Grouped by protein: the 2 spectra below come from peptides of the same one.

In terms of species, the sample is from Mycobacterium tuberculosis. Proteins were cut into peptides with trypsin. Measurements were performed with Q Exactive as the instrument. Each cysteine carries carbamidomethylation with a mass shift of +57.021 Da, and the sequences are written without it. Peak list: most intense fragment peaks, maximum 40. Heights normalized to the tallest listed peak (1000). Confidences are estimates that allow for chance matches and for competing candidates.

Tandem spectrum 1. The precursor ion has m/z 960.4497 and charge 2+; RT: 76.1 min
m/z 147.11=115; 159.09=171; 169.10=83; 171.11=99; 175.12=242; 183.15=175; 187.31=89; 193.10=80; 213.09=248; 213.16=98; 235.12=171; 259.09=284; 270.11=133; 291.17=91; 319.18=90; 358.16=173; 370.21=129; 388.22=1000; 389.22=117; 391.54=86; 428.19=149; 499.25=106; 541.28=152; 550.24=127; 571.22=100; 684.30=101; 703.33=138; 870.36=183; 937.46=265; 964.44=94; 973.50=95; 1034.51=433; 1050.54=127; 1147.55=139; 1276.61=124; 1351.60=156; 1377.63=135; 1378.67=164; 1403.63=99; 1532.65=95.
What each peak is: 147.11 is y1, 291.17 is y3, 388.22 is y4, 703.33 is y6, 937.46 is y8, 1050.54 is y9, 684.30 is b6, 870.36 is b8, 1403.63 is b12, 370.21 is y4-H2O, 499.25 is y5-H2O, 1147.55 is y10-H2O, 183.15 is a2, 213.09 is internal PD, 235.12 is internal PH, 270.11 is internal PDG, 550.24 is internal PHWE, 159.09 is W immonium
Assignment: LPDGWDADLPHWEPGSK 0.99

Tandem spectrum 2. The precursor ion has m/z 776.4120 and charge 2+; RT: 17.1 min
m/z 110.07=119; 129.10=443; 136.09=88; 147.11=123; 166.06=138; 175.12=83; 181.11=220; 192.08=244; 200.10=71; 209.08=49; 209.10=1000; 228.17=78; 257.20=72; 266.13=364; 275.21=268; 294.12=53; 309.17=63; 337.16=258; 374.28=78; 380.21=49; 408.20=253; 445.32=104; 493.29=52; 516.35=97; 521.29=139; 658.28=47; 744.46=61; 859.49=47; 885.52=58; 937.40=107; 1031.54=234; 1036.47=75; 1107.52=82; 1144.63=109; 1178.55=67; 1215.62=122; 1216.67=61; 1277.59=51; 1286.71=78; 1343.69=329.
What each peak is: 147.11 is y1, 275.21 is y2, 374.28 is y3, 445.32 is y4, 516.35 is y5, 744.46 is y7, 859.49 is y8, 1031.54 is y10, 1144.63 is y11, 1286.71 is y13, 1343.69 is y14, 209.10 is b2, 266.13 is b3, 337.16 is b4, 408.20 is b5, 521.29 is b6, 937.40 is b10, 1036.47 is b11, 1107.52 is b12, 1178.55 is b13, 1277.59 is b14, 129.10 is y1-H2O, 257.20 is y2-H2O, 181.11 is a2, 309.17 is a4, 200.10 is internal GAA, 228.17 is internal VK, 110.07 is H immonium
Assignment: AHGAALGDDEVAAVKK 0.99

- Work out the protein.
  Transketolase (tkt, P9WG25).

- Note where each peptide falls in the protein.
  AHGAALGDDEVAAVKK (282-297), LPDGWDADLPHWEPGSK (357-373).

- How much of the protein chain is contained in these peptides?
  Covered: 33 of 700 residues = 5%.